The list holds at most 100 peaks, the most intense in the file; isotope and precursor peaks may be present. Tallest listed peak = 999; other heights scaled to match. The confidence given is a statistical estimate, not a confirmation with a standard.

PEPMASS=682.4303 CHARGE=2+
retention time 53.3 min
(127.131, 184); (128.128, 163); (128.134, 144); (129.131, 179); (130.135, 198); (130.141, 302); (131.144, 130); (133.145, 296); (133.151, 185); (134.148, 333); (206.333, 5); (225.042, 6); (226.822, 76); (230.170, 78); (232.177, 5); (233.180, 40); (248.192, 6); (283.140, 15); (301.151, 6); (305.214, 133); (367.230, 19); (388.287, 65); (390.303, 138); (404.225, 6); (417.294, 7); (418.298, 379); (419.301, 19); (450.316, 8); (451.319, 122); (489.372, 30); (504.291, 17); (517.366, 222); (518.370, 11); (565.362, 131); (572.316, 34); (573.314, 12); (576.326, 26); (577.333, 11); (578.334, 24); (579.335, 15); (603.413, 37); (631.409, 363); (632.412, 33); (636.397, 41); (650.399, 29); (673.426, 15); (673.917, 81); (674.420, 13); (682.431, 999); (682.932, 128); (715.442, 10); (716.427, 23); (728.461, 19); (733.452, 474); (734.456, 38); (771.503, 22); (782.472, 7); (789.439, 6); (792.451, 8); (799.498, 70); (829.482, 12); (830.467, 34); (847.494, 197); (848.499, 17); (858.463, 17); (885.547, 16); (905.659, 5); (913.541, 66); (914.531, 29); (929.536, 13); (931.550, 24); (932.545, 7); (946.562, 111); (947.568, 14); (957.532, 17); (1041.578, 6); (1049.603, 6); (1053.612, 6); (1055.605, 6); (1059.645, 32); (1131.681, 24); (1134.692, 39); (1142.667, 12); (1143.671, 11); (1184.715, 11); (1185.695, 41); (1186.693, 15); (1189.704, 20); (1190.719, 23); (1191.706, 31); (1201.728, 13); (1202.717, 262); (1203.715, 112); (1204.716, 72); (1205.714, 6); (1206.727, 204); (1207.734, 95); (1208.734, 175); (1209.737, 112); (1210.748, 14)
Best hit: [TMTpro]-LVNPANK[TMTpro]
Match probability: 0.99
Other possibilities: nothing close
Calculated monoisotopic mass: 1362.8480 Da; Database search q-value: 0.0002; From protein: succinate dehydrogenase (sdhA, Q6MRQ0); Location: 27-33; Organism: Bdellovibrio bacteriovorus; Observed mass: 1362.846 Da; Order not shown by the fragments: none
Explained peaks: 682.43 [precursor++], 733.45 [y4], 418.30 [b1], 631.41 [b3], 134.15 [reporter ion], 130.14 [reporter ion], 133.15 [reporter ion], 517.37 [b2], 130.14 [reporter ion], 847.49 [y5], 133.15 [reporter ion], 127.13 [reporter ion], 129.13 [reporter ion], 128.13 [reporter ion], 128.13 [reporter ion], 390.30 [a1], 305.21 [intact tag], 565.36 [y2], 131.14 [reporter ion], 682.93 [precursor++ 13C], 451.32 [y1], 946.56 [y6], 673.92 [precursor-NH3++], 799.50 [b5], 913.54 [b6], 636.40 [y3], 734.46 [y4 13C], 603.41 [a3], 830.47 [y5-NH3], 632.41 [b3 13C], 489.37 [a2], 716.43 [y4-NH3], 771.50 [a5], 728.46 [b4], 367.23 [y4++], 419.30 [b1 13C], 848.50 [y5 13C], 885.55 [a6], 283.14 [NPA internal], 673.43 [precursor-H2O++], 947.57 [y6 13C], 929.54 [y6-NH3], 674.42 [precursor-NH3++ 13C], 518.37 [b2 13C], 715.44 [y4-H2O], 782.47 [b5-NH3]

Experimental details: Sample from Bdellovibrio bacteriovorus HD100. The sample: strain: HD100 and K-12 MG1655; material: cell pellet; genotype: wild type; medium: Ca/HEPES buffer. Digestion: trypsin. MS instrument: Orbitrap Fusion Lumos.